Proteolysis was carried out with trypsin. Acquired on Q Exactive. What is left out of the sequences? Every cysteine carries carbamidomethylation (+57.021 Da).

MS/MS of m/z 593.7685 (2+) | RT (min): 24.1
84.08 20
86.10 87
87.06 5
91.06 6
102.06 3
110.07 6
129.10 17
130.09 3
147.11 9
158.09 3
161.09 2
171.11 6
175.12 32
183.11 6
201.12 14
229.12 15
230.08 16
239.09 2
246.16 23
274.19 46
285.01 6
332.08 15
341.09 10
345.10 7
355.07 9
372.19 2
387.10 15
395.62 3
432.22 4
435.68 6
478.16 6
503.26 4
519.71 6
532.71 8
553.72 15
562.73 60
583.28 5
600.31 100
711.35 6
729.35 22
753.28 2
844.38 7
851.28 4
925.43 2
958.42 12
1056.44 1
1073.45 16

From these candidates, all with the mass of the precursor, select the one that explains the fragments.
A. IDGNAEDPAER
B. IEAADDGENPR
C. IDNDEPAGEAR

C; IDNDEPAGEAR.

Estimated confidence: 99%
Assigned peaks: [(86.10, "Imm-L/I"), (87.06, "Imm-N"), (102.06, "Imm-E"), (158.09, "y1-NH3"), (175.12, "y1"), (201.12, "a2"), (229.12, "b2"), (230.08, "int. DN"), (246.16, "y2"), (345.10, "int. DND"), (432.22, "y4"), (503.26, "y5"), (583.28, "y6-NH3"), (600.31, "y6"), (729.35, "y7"), (844.38, "y8"), (958.42, "y9"), (1073.45, "y10")]